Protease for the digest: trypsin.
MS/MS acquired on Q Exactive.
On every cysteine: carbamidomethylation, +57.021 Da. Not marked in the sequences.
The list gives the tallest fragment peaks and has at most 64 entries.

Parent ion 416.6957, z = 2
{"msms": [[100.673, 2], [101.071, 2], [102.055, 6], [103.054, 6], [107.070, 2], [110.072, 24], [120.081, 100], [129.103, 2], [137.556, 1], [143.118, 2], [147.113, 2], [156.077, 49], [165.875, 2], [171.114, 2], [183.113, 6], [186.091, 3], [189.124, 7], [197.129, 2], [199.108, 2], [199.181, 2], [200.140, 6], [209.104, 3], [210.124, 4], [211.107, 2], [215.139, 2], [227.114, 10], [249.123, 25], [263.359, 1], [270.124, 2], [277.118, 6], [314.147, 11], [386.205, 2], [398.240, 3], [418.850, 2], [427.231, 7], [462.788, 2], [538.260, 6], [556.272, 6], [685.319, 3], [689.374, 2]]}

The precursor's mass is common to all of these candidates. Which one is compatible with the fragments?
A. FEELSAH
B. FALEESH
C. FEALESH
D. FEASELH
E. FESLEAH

It is A, FEELSAH.

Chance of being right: 0.99
Peak identities:
  102.055 imm(E)
  110.072 imm(H)
  120.081 imm(F)
  156.077 y1
  209.104 y2-H2O
  227.114 y2
  249.123 a2
  277.118 b2
  314.147 y3
  427.231 y4
  538.260 y5-H2O
  556.272 y5
  685.319 y6